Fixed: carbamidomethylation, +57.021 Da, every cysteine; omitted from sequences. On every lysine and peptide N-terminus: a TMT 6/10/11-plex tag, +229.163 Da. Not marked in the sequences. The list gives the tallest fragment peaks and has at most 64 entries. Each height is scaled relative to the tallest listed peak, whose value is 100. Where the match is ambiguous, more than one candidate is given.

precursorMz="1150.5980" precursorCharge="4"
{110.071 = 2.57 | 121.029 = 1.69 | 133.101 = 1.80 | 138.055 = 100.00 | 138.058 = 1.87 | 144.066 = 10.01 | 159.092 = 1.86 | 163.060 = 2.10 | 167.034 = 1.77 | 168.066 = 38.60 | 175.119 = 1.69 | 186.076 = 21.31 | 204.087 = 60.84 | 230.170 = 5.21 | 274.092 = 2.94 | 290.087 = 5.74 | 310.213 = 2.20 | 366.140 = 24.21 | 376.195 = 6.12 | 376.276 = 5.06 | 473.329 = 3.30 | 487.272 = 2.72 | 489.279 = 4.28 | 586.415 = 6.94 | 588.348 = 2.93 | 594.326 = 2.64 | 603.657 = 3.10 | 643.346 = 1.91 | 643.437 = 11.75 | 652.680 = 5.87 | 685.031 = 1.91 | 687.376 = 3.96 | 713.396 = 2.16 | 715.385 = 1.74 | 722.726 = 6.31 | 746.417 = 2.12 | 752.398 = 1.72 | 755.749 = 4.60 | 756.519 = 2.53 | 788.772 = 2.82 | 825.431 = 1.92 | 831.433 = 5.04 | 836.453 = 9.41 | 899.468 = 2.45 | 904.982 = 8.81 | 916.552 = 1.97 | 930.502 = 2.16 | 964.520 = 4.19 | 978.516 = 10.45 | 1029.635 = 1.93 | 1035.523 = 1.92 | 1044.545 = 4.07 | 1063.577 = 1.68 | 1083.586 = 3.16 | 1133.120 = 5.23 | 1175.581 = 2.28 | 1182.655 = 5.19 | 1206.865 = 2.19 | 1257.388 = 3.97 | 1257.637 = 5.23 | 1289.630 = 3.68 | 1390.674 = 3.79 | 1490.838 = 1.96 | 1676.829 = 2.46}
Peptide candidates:
- AADEVAEGKLNDHFPLVVWQTGSGTQTNMNVNEVISNR, probability 0.99
Modified residues: only the fixed ones | Formula: C193[13C]8H318N54[15N]2O65S | Calculated monoisotopic mass: 4598.3229 Da | Error: +8.7 ppm | Share of listed intensity explained: 25% | Backbone bonds with an ion: 19 of 37 | Taxon: Mus musculus
Fragment matches: 175.119 = y_1 | 376.195 = y_3 | 489.279 = y_4 | 588.348 = y_5 | 831.433 = y_7 | 930.502 = y_8 | 1044.545 = y_9 | 1175.581 = y_10 | 1289.630 = y_11 | 1390.674 = y_12 | 487.272 = b_3 | 715.385 = b_5 | 836.453 = b_12²⁺ | 904.982 = b_13²⁺ | 603.657 = b_13³⁺ | 978.516 = b_14²⁺ | 652.680 = b_14³⁺ | 685.031 = b_15³⁺ | 1083.586 = b_16²⁺ | 722.726 = b_16³⁺ | 1133.120 = b_17²⁺ | 755.749 = b_17³⁺ | 1182.655 = b_18²⁺ | 788.772 = b_18³⁺ | 310.213 = internal PLV | 110.071 = imm H | 159.092 = imm W | 230.170 = cleaved tag

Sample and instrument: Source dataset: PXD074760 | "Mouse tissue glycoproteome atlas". Sample from Mus musculus. Sample details: strain: C57BL/6N; material: small intestine; extract: glycopeptide enriched (ZIC-HILIC); sex: 5 male and 5 female mice plus pooled reference in one TMT set. enzyme=trypsin. The measurements used Orbitrap Exploris 240 as the mass spectrometer and HCD for fragmentation.